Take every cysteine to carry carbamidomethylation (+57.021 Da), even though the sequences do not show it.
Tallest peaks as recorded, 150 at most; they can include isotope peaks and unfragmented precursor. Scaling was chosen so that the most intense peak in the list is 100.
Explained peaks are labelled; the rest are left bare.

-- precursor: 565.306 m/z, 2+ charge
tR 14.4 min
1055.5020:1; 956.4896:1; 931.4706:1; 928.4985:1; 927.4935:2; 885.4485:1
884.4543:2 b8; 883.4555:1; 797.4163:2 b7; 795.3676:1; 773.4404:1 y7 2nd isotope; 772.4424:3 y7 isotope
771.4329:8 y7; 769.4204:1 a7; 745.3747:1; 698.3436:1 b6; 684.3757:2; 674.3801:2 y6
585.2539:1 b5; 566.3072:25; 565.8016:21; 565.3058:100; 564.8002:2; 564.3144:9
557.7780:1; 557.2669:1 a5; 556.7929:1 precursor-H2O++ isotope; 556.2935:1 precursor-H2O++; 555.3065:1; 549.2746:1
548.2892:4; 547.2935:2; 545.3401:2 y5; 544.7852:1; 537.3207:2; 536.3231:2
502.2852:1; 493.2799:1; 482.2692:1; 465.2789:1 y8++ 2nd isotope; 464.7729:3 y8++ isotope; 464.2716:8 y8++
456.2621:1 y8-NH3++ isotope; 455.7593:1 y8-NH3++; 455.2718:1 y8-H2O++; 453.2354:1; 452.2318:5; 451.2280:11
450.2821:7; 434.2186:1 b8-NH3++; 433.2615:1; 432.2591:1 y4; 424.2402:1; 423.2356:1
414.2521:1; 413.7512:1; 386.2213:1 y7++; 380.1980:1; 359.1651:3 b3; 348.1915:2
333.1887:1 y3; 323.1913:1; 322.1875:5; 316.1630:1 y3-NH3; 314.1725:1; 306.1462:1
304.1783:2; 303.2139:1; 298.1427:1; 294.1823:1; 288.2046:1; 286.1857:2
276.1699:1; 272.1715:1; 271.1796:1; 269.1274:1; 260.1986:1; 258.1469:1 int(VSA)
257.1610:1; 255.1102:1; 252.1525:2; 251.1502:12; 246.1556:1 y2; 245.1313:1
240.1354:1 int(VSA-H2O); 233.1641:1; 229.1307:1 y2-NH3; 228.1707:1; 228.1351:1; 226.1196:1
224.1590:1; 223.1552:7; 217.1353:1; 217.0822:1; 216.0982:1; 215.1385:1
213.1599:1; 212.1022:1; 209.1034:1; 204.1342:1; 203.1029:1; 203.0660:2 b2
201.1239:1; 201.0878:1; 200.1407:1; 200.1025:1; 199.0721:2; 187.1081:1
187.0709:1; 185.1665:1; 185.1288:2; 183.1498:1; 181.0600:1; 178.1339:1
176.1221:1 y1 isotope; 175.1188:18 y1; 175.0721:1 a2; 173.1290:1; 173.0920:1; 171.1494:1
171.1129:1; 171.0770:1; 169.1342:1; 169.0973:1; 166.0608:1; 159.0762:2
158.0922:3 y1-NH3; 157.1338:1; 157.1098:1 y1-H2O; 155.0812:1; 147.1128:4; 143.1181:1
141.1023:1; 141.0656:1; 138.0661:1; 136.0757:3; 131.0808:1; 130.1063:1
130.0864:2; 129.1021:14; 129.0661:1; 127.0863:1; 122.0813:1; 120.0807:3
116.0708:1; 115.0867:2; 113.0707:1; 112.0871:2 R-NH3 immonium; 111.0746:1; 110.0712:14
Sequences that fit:
1. SDRPELVSAR - high
Modified residues: none; Monoisotopic mass: 1128.5887 Da; Matched intensity: 19%; Bond coverage: 8 of 9; Observed mass: 1128.597 Da; Order not shown by the fragments: S1-D2

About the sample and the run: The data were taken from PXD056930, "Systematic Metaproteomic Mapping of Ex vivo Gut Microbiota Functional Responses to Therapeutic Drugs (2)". Sample conditions: organism: human gut metagenome; material: feces (ex vivo cultured gut microbiota). Enzymatic digestion was performed using trypsin. Instrument: Orbitrap Exploris 480 (fragmentation by HCD).